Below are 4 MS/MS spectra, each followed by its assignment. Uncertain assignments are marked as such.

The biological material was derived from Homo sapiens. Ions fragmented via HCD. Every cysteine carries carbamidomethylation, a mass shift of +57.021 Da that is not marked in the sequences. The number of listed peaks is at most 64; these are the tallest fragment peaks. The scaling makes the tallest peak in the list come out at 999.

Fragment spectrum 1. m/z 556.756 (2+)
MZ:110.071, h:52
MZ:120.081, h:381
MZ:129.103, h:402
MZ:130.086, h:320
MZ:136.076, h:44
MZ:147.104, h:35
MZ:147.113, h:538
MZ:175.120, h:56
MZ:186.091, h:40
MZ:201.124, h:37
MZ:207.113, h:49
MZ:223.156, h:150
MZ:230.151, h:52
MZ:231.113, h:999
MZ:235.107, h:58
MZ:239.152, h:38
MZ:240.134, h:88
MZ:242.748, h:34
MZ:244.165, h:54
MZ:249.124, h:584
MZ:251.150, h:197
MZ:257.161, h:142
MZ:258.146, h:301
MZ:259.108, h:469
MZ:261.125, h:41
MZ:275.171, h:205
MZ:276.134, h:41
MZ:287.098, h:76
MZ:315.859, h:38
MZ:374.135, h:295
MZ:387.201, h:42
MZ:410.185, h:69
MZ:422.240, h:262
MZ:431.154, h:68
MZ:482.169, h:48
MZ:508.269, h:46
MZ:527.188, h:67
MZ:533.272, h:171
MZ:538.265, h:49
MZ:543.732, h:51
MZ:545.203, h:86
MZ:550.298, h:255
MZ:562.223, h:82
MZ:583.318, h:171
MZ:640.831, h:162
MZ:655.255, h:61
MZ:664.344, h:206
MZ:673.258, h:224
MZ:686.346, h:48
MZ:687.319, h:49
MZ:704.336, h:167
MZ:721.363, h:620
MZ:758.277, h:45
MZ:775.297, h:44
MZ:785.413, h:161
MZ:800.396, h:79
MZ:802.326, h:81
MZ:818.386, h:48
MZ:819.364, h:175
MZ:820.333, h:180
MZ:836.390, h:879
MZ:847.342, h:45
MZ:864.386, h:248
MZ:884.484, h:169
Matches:
1. EFDGNQFQK (almost certain, 99%)
Chemical formula: C49H69N13O17
Calculated monoisotopic mass: 1111.4934 Da
Annotation:
MZ:110.071, h:52, annotation:none
MZ:120.081, h:381, annotation:imm(F)
MZ:129.103, h:402, annotation:y1-H2O
MZ:130.086, h:320, annotation:y1-NH3
MZ:136.076, h:44, annotation:none
MZ:147.104, h:35, annotation:none
MZ:147.113, h:538, annotation:y1
MZ:175.120, h:56, annotation:none
MZ:186.091, h:40, annotation:none
MZ:201.124, h:37, annotation:none
MZ:207.113, h:49, annotation:none
MZ:223.156, h:150, annotation:none
MZ:230.151, h:52, annotation:none
MZ:231.113, h:999, annotation:none
MZ:235.107, h:58, annotation:none
MZ:239.152, h:38, annotation:none
MZ:240.134, h:88, annotation:none
MZ:242.748, h:34, annotation:none
MZ:244.165, h:54, annotation:none
MZ:249.124, h:584, annotation:a2
MZ:251.150, h:197, annotation:none
MZ:257.161, h:142, annotation:y2-H2O
MZ:258.146, h:301, annotation:y2-NH3
MZ:259.108, h:469, annotation:b2-H2O
MZ:261.125, h:41, annotation:none
MZ:275.171, h:205, annotation:y2
MZ:276.134, h:41, annotation:int(QF)
MZ:287.098, h:76, annotation:int(DGN)
MZ:315.859, h:38, annotation:none
MZ:374.135, h:295, annotation:b3-H2O
MZ:387.201, h:42, annotation:none
MZ:410.185, h:69, annotation:y7-NH3^2+
MZ:422.240, h:262, annotation:y3
MZ:431.154, h:68, annotation:b4-H2O
MZ:482.169, h:48, annotation:none
MZ:508.269, h:46, annotation:none
MZ:527.188, h:67, annotation:none
MZ:533.272, h:171, annotation:y4-NH3
MZ:538.265, h:49, annotation:none
MZ:543.732, h:51, annotation:none
MZ:545.203, h:86, annotation:b5-H2O
MZ:550.298, h:255, annotation:y4
MZ:562.223, h:82, annotation:none
MZ:583.318, h:171, annotation:none
MZ:640.831, h:162, annotation:none
MZ:655.255, h:61, annotation:none
MZ:664.344, h:206, annotation:y5
MZ:673.258, h:224, annotation:b6-H2O
MZ:686.346, h:48, annotation:none
MZ:687.319, h:49, annotation:none
MZ:704.336, h:167, annotation:y6-NH3
MZ:721.363, h:620, annotation:y6
MZ:758.277, h:45, annotation:none
MZ:775.297, h:44, annotation:none
MZ:785.413, h:161, annotation:none
MZ:800.396, h:79, annotation:none
MZ:802.326, h:81, annotation:none
MZ:818.386, h:48, annotation:y7-H2O
MZ:819.364, h:175, annotation:y7-NH3
MZ:820.333, h:180, annotation:b7-H2O
MZ:836.390, h:879, annotation:y7
MZ:847.342, h:45, annotation:none
MZ:864.386, h:248, annotation:none
MZ:884.484, h:169, annotation:none

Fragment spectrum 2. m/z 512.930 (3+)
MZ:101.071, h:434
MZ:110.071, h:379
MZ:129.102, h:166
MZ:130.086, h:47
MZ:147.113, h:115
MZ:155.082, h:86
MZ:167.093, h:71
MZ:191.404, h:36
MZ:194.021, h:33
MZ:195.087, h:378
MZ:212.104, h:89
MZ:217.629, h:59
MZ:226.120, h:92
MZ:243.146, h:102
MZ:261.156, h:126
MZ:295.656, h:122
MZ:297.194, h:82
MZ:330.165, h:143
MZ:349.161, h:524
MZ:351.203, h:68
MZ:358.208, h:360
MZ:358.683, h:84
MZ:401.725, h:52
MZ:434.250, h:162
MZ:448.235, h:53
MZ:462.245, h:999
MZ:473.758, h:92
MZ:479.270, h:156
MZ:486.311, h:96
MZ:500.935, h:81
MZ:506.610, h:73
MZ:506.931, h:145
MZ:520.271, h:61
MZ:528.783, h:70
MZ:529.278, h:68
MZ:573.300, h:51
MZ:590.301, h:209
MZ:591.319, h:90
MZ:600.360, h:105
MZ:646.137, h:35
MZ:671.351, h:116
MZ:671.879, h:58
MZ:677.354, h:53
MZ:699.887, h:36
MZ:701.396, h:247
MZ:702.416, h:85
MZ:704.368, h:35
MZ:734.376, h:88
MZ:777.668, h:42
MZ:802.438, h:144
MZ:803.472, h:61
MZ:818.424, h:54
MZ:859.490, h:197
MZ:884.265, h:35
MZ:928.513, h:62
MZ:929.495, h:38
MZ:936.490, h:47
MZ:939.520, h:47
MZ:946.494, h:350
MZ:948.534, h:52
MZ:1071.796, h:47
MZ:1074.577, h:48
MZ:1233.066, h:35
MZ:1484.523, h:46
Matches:
1. HGPGIQSGTTNKPNK as its M+1 isotope (more likely than not, 80%)
2. HGPGIQ[Deamidated]SGTTNKPNK (less likely, 5%)
Deamidation and a 13C precursor both add about 1 Da.
Annotation under the best match:
MZ:101.071, h:434, annotation:imm(Q)
MZ:110.071, h:379, annotation:imm(H)
MZ:129.102, h:166, annotation:y1-H2O
MZ:130.086, h:47, annotation:y1-NH3
MZ:147.113, h:115, annotation:y1
MZ:155.082, h:86, annotation:int(GP)
MZ:167.093, h:71, annotation:a2
MZ:191.404, h:36, annotation:none
MZ:194.021, h:33, annotation:none
MZ:195.087, h:378, annotation:b2
MZ:212.104, h:89, annotation:int(PN)
MZ:217.629, h:59, annotation:none
MZ:226.120, h:92, annotation:none
MZ:243.146, h:102, annotation:y2-H2O
MZ:261.156, h:126, annotation:y2
MZ:295.656, h:122, annotation:b6^2+
MZ:297.194, h:82, annotation:none
MZ:330.165, h:143, annotation:b7-H2O^2+
MZ:349.161, h:524, annotation:b4
MZ:351.203, h:68, annotation:y6^2+
MZ:358.208, h:360, annotation:y3
MZ:358.683, h:84, annotation:b8-H2O^2+
MZ:401.725, h:52, annotation:y7^2+
MZ:434.250, h:162, annotation:a5
MZ:448.235, h:53, annotation:none
MZ:462.245, h:999, annotation:b5
MZ:473.758, h:92, annotation:y9^2+
MZ:479.270, h:156, annotation:none
MZ:486.311, h:96, annotation:none
MZ:500.935, h:81, annotation:none
MZ:506.610, h:73, annotation:none
MZ:506.931, h:145, annotation:p-NH3^3+
MZ:520.271, h:61, annotation:none
MZ:528.783, h:70, annotation:none
MZ:529.278, h:68, annotation:none
MZ:573.300, h:51, annotation:none
MZ:590.301, h:209, annotation:b6
MZ:591.319, h:90, annotation:none
MZ:600.360, h:105, annotation:none
MZ:646.137, h:35, annotation:none
MZ:671.351, h:116, annotation:y13^2+
MZ:671.879, h:58, annotation:none
MZ:677.354, h:53, annotation:none
MZ:699.887, h:36, annotation:none
MZ:701.396, h:247, annotation:y6
MZ:702.416, h:85, annotation:none
MZ:704.368, h:35, annotation:none
MZ:734.376, h:88, annotation:none
MZ:777.668, h:42, annotation:none
MZ:802.438, h:144, annotation:y7
MZ:803.472, h:61, annotation:none
MZ:818.424, h:54, annotation:none
MZ:859.490, h:197, annotation:none
MZ:884.265, h:35, annotation:none
MZ:928.513, h:62, annotation:none
MZ:929.495, h:38, annotation:none
MZ:936.490, h:47, annotation:none
MZ:939.520, h:47, annotation:none
MZ:946.494, h:350, annotation:y9
MZ:948.534, h:52, annotation:none
MZ:1071.796, h:47, annotation:none
MZ:1074.577, h:48, annotation:none
MZ:1233.066, h:35, annotation:none
MZ:1484.523, h:46, annotation:none

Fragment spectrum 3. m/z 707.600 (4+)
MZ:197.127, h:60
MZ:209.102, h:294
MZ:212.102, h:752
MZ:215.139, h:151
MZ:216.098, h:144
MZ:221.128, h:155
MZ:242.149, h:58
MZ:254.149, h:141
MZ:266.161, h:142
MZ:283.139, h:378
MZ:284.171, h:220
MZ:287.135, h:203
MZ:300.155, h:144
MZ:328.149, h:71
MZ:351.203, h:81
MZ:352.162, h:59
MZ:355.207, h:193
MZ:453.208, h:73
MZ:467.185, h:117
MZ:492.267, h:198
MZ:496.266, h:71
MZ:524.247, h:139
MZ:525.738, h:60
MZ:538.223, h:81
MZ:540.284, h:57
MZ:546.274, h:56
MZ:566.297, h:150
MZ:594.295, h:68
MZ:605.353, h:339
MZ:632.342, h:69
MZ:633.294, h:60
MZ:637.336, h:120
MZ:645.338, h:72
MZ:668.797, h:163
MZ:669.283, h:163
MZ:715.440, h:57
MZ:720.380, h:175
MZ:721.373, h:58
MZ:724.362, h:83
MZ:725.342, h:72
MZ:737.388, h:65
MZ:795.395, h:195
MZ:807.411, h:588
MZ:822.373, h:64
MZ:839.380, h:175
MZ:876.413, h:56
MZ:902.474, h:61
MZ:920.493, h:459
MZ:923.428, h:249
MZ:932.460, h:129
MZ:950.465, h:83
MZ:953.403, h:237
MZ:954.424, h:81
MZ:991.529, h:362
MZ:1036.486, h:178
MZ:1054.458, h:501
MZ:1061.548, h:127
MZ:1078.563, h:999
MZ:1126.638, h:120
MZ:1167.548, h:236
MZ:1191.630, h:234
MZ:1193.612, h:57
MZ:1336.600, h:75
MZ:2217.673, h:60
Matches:
1. DALTNAVAHVDDMPNALSALSDLHAHK as its M+1 isotope (highly likely, 85%)
2. something else (less likely, 15%)
Chemical formula: C120H192N36O41S
Calculated monoisotopic mass: 2825.3766 Da
Annotation:
MZ:197.127, h:60, annotation:int(LT-H2O)
MZ:209.102, h:294, annotation:int(AH)
MZ:212.102, h:752, annotation:int(PN)
MZ:215.139, h:151, annotation:int(LT)
MZ:216.098, h:144, annotation:int(TN)
MZ:221.128, h:155, annotation:none
MZ:242.149, h:58, annotation:int(AVA)
MZ:254.149, h:141, annotation:none
MZ:266.161, h:142, annotation:y2-H2O
MZ:283.139, h:378, annotation:int(PNA)
MZ:284.171, h:220, annotation:y2
MZ:287.135, h:203, annotation:int(TNA)
MZ:300.155, h:144, annotation:b3
MZ:328.149, h:71, annotation:none
MZ:351.203, h:81, annotation:none
MZ:352.162, h:59, annotation:int(HVD)
MZ:355.207, h:193, annotation:y3
MZ:453.208, h:73, annotation:int(SDLH)
MZ:467.185, h:117, annotation:int(HVDD)
MZ:492.267, h:198, annotation:y4
MZ:496.266, h:71, annotation:y9^2+
MZ:524.247, h:139, annotation:none
MZ:525.738, h:60, annotation:none
MZ:538.223, h:81, annotation:none
MZ:540.284, h:57, annotation:none
MZ:546.274, h:56, annotation:none
MZ:566.297, h:150, annotation:none
MZ:594.295, h:68, annotation:none
MZ:605.353, h:339, annotation:y5
MZ:632.342, h:69, annotation:none
MZ:633.294, h:60, annotation:none
MZ:637.336, h:120, annotation:none
MZ:645.338, h:72, annotation:none
MZ:668.797, h:163, annotation:b13-NH3^2+
MZ:669.283, h:163, annotation:none
MZ:715.440, h:57, annotation:none
MZ:720.380, h:175, annotation:y6
MZ:721.373, h:58, annotation:none
MZ:724.362, h:83, annotation:none
MZ:725.342, h:72, annotation:none
MZ:737.388, h:65, annotation:y14^2+
MZ:795.395, h:195, annotation:none
MZ:807.411, h:588, annotation:y7
MZ:822.373, h:64, annotation:none
MZ:839.380, h:175, annotation:none
MZ:876.413, h:56, annotation:b9-NH3
MZ:902.474, h:61, annotation:y8-H2O
MZ:920.493, h:459, annotation:y8
MZ:923.428, h:249, annotation:none
MZ:932.460, h:129, annotation:none
MZ:950.465, h:83, annotation:none
MZ:953.403, h:237, annotation:none
MZ:954.424, h:81, annotation:none
MZ:991.529, h:362, annotation:y9
MZ:1036.486, h:178, annotation:none
MZ:1054.458, h:501, annotation:none
MZ:1061.548, h:127, annotation:y10-NH3
MZ:1078.563, h:999, annotation:y10
MZ:1126.638, h:120, annotation:none
MZ:1167.548, h:236, annotation:none
MZ:1191.630, h:234, annotation:y11
MZ:1193.612, h:57, annotation:none
MZ:1336.600, h:75, annotation:b13-NH3
MZ:2217.673, h:60, annotation:none

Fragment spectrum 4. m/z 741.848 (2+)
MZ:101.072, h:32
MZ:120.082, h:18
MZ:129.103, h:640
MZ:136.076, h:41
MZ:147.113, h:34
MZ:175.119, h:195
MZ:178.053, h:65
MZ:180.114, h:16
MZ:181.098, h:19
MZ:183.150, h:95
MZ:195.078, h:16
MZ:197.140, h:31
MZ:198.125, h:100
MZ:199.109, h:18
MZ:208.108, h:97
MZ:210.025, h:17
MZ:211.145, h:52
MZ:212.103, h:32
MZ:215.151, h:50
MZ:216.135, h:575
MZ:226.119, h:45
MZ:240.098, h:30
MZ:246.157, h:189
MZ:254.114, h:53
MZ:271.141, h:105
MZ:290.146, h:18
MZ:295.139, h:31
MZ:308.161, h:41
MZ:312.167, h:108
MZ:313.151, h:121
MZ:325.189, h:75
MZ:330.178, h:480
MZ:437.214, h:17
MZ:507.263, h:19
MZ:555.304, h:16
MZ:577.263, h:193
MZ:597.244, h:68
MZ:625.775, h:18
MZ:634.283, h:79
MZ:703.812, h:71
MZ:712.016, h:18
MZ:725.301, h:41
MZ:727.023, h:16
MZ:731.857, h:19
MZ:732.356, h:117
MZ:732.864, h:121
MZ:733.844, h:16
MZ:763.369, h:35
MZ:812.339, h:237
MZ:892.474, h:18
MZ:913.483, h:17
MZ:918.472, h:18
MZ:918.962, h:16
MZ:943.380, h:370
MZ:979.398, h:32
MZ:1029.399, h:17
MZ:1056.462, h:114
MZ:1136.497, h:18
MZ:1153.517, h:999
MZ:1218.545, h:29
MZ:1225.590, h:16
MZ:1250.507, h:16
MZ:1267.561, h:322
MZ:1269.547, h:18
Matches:
1. SKNPIMSQCFDR (almost certain, 99%)
Chemical formula: C61H99N19O20S2
Calculated monoisotopic mass: 1481.6755 Da
Annotation:
MZ:101.072, h:32, annotation:imm(Q)
MZ:120.082, h:18, annotation:imm(F)
MZ:129.103, h:640, annotation:none
MZ:136.076, h:41, annotation:none
MZ:147.113, h:34, annotation:none
MZ:175.119, h:195, annotation:y1
MZ:178.053, h:65, annotation:none
MZ:180.114, h:16, annotation:none
MZ:181.098, h:19, annotation:none
MZ:183.150, h:95, annotation:int(PI-CO)
MZ:195.078, h:16, annotation:none
MZ:197.140, h:31, annotation:none
MZ:198.125, h:100, annotation:b2-H2O
MZ:199.109, h:18, annotation:b2-NH3
MZ:208.108, h:97, annotation:none
MZ:210.025, h:17, annotation:none
MZ:211.145, h:52, annotation:int(PI)
MZ:212.103, h:32, annotation:int(NP)
MZ:215.151, h:50, annotation:none
MZ:216.135, h:575, annotation:b2
MZ:226.119, h:45, annotation:none
MZ:240.098, h:30, annotation:none
MZ:246.157, h:189, annotation:none
MZ:254.114, h:53, annotation:none
MZ:271.141, h:105, annotation:none
MZ:290.146, h:18, annotation:y2
MZ:295.139, h:31, annotation:none
MZ:308.161, h:41, annotation:none
MZ:312.167, h:108, annotation:b3-H2O
MZ:313.151, h:121, annotation:b3-NH3
MZ:325.189, h:75, annotation:int(NPI)
MZ:330.178, h:480, annotation:b3
MZ:437.214, h:17, annotation:y3
MZ:507.263, h:19, annotation:none
MZ:555.304, h:16, annotation:none
MZ:577.263, h:193, annotation:y9^2+
MZ:597.244, h:68, annotation:y4
MZ:625.775, h:18, annotation:y10-NH3^2+
MZ:634.283, h:79, annotation:y10^2+
MZ:703.812, h:71, annotation:none
MZ:712.016, h:18, annotation:none
MZ:725.301, h:41, annotation:y5
MZ:727.023, h:16, annotation:none
MZ:731.857, h:19, annotation:none
MZ:732.356, h:117, annotation:none
MZ:732.864, h:121, annotation:none
MZ:733.844, h:16, annotation:none
MZ:763.369, h:35, annotation:none
MZ:812.339, h:237, annotation:y6
MZ:892.474, h:18, annotation:none
MZ:913.483, h:17, annotation:none
MZ:918.472, h:18, annotation:none
MZ:918.962, h:16, annotation:none
MZ:943.380, h:370, annotation:y7
MZ:979.398, h:32, annotation:none
MZ:1029.399, h:17, annotation:none
MZ:1056.462, h:114, annotation:y8
MZ:1136.497, h:18, annotation:y9-NH3
MZ:1153.517, h:999, annotation:y9
MZ:1218.545, h:29, annotation:none
MZ:1225.590, h:16, annotation:none
MZ:1250.507, h:16, annotation:none
MZ:1267.561, h:322, annotation:y10
MZ:1269.547, h:18, annotation:none